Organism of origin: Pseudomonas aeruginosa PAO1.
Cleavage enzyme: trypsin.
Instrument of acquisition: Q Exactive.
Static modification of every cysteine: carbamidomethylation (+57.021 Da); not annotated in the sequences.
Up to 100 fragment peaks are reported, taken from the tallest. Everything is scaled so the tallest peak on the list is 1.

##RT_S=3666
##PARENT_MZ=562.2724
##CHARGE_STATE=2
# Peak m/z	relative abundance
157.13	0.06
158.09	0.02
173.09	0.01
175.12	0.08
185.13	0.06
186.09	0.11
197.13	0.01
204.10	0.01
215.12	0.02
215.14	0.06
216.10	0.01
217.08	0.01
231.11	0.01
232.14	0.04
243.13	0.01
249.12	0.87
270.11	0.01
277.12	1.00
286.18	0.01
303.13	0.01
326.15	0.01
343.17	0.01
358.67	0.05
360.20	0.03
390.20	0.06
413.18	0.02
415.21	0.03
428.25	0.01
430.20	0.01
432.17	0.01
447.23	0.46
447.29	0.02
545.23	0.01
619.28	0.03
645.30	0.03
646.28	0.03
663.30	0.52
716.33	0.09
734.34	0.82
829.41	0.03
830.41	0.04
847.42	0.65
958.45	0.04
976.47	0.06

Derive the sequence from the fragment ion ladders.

The precursor appears at m/z 562.2724 with charge 2+; its neutral mass is 1122.530 Da.

y-ion series, C-terminus onward, starting at 19.018 (water plus a proton):
y1 175.12: +156.10 = R
y2 232.14: +57.02 = G
y3 360.20: +128.06 = Q
y4 447.23: +87.03 = S
y6 663.30: +216.07 = a gap, perhaps D + T, or E + S
y7 734.34: +71.04 = A
y8 847.42: +113.08 = L/I
y9 976.47: +129.05 = E
From the last y ion to the whole peptide (MH+): 147.07 = F

In the b series, reading runs from the N-terminus and begins at a proton (1.007):
b2 277.12: +276.11 = a gap, perhaps E + F
b3 390.20: +113.08 = L/I

These steps get as far as FELA[gap 216.07]SQGR, leaving the gaps open. L is written for L/I.

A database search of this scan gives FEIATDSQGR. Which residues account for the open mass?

Gap 216.07 -> TD (216.075)
Whole peptide: calculated 1122.531 Da, measured 1122.530.

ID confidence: 99%
Assignments:
157.13: int IA-CO
158.09: y1-NH3
173.09: int AT
175.12: y1
185.13: int IA
215.12: y2-NH3
215.14: int EI-CO
216.10: int SQ
217.08: int TD
232.14: y2
243.13: int EI
249.12: a2
277.12: b2
286.18: int IAT
343.17: y3-NH3
358.67: y7-H2O²⁺
360.20: y3
390.20: b3
415.21: y8-H2O²⁺
430.20: y4-NH3
432.17: int TDSQ
447.23: y4
545.23: y5-NH3
645.30: y6-H2O
646.28: y6-NH3
663.30: y6
716.33: y7-H2O
734.34: y7
829.41: y8-H2O
830.41: y8-NH3
847.42: y8
958.45: y9-H2O
976.47: y9